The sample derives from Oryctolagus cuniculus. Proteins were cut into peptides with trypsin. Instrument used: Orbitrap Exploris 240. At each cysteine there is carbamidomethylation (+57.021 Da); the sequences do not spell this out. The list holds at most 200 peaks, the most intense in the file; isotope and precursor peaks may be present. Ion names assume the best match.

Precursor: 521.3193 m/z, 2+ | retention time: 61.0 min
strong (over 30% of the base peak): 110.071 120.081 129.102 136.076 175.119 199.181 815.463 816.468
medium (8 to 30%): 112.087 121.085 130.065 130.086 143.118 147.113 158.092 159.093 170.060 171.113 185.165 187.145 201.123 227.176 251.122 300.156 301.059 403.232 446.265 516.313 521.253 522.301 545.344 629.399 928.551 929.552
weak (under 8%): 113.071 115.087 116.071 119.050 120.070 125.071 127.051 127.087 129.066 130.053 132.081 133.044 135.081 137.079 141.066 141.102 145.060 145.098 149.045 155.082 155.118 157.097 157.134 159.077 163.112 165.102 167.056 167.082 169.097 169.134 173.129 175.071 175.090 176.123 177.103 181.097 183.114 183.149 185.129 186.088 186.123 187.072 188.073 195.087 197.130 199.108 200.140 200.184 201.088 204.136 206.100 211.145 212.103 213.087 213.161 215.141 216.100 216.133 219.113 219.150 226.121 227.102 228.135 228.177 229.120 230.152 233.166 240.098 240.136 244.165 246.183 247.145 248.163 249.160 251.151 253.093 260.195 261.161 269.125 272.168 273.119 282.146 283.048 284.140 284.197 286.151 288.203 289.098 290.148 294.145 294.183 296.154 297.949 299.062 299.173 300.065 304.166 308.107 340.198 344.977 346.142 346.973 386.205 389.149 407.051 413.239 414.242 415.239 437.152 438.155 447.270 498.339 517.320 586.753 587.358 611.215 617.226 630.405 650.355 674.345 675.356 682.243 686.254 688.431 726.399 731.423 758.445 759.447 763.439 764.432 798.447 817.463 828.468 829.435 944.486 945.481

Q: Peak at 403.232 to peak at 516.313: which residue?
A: The peaks are 113.081 apart, matching leucine or isoleucine (L/I) with residue mass 113.084.

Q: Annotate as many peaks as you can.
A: y1 +R at 175.119, y2 +D at 290.148, y3 +L at 403.232, y4 +L at 516.313, y5 +L at 629.399, y6 +E at 758.445, y7 +G at 815.463, y8 +L at 928.551, b2 +LL at 227.176, b3 +G at 284.197, b4 +E at 413.239, y1-NH3 at 158.092, y2-NH3 at 273.119, y3-NH3 at 386.205, y7-NH3 at 798.447, a2 at 199.181, internal LGE-H2O at 282.146, internal LGE at 300.156, R-NH3 immonium at 112.087, y1 M+1 at 176.123, a2 M+1 at 200.184, b2 M+1 at 228.177, b4 M+1 at 414.242, y4 M+1 at 517.320, y5 M+1 at 630.405, y6 M+1 at 759.447, y7 M+1 at 816.468, y8 M+1 at 929.552

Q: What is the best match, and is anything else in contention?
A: LLGELLLDR, strong / LLGELILDR, very weak